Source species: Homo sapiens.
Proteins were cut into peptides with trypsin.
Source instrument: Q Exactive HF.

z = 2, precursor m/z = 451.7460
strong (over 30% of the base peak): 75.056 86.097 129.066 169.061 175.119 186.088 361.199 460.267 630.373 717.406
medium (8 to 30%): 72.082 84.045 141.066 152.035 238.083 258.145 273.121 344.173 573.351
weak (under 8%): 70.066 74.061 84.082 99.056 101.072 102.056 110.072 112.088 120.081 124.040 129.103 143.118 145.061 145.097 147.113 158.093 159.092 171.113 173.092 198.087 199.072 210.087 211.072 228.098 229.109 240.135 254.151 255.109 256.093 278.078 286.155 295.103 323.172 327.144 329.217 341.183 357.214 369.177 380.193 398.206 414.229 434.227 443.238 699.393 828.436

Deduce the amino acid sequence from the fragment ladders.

The neutral mass of the precursor (m/z 451.7460, 2+) is 901.477 Da.

y series, reading in from the C-terminus, initial value water plus a proton (19.018):
y1 175.119: +156.101 = R
y2 361.199: +186.080 = W
y3 460.267: +99.068 = V
y4 573.351: +113.084 = L/I
y5 630.373: +57.022 = G
y6 717.406: +87.033 = S
Interval from the last y ion to the full peptide (MH+): 185.08 = possibly A + N, or G + Q (order not shown)

b series, N-terminal residue first, counted from a proton (1.007):
b2 186.088: +185.081 = possibly A + N, or G + Q (order not shown)
b3 273.121: +87.033 = S

Partial sequence: [185.081 Da]SGLVWR. Leu and Ile weigh the same, so both are written L.

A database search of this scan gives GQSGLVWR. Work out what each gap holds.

GQ weighs 185.080, for the gap of 185.081.
The peptide's calculated mass is 901.477 Da.

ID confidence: firm, 99%
Peaks accounted for: imm V at 72.082, imm Q-NH3 at 84.045, imm L/I at 86.097, imm Q at 101.072, imm R-NH3 at 112.088, int. GL-CO at 143.118, int. SG at 145.061, a2 at 158.093, imm W at 159.092, b2-NH3 at 169.061, int. GL at 171.113, y1 at 175.119, b2 at 186.088, int. SGL-H2O at 240.135, b3-H2O at 255.109, b3-NH3 at 256.093, int. SGL at 258.145, b3 at 273.121, int. VW at 286.155, y2-NH3 at 344.173, int. SGLV at 357.214, y2 at 361.199, y7-H2O^2+ at 414.229, precursor-NH3^2+ at 443.238, y3 at 460.267, y4 at 573.351, y5 at 630.373, y6-H2O at 699.393, y6 at 717.406, y7-NH3 at 828.436